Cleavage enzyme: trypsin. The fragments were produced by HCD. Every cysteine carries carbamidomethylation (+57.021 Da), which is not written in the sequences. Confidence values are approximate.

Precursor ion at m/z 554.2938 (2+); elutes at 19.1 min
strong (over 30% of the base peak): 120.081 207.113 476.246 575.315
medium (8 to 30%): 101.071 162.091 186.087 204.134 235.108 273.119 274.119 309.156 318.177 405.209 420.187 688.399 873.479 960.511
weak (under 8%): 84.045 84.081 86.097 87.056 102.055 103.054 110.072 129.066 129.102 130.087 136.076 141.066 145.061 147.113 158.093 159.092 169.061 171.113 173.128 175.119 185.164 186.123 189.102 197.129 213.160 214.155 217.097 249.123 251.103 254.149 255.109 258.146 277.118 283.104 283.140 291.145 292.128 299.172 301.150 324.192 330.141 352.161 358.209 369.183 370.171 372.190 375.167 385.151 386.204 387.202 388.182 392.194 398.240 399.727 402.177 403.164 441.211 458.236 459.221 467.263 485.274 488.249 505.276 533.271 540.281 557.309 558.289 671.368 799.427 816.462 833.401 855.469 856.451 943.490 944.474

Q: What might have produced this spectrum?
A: FSGQIVASNGK - very strong, 99%

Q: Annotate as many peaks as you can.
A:
ion	m/z
imm(Q-NH3)	84.045
imm(K-NH3)	84.081
imm(L/I)	86.097
imm(N)	87.056
imm(Q)	101.071
imm(F)	120.081
y1-H2O	129.102
y1-NH3	130.087
internal-SG	145.061
y1	147.113
internal-GQ-CO	158.093
internal-VA	171.113
internal-IV-CO	185.164
internal-GQ	186.087
y2-H2O	186.123
y2	204.134
a2	207.113
internal-IV	213.160
b2-H2O	217.097
b2	235.108
internal-SGQ-H2O	255.109
internal-VAS	258.146
internal-SGQ	273.119
b3-H2O	274.119
b3	292.128
internal-GQI	299.172
y3-NH3	301.150
y3	318.177
internal-ASNG	330.141
internal-VASN	372.190
internal-SGQI	386.204
y4-H2O	387.202
y4-NH3	388.182
a4	392.194
internal-GQIV	398.240
y8-H2O^2+	399.727
b4-H2O	402.177
b4-NH3	403.164
y4	405.209
b4	420.187
y5-H2O	458.236
y5-NH3	459.221
y5	476.246
a5	505.276
b5	533.271
y6-H2O	557.309
y6-NH3	558.289
y6	575.315
y7-NH3	671.368
y7	688.399
y8-NH3	799.427
y8	816.462
y9-H2O	855.469
y9-NH3	856.451
y9	873.479
y10-NH3	943.490
y10	960.511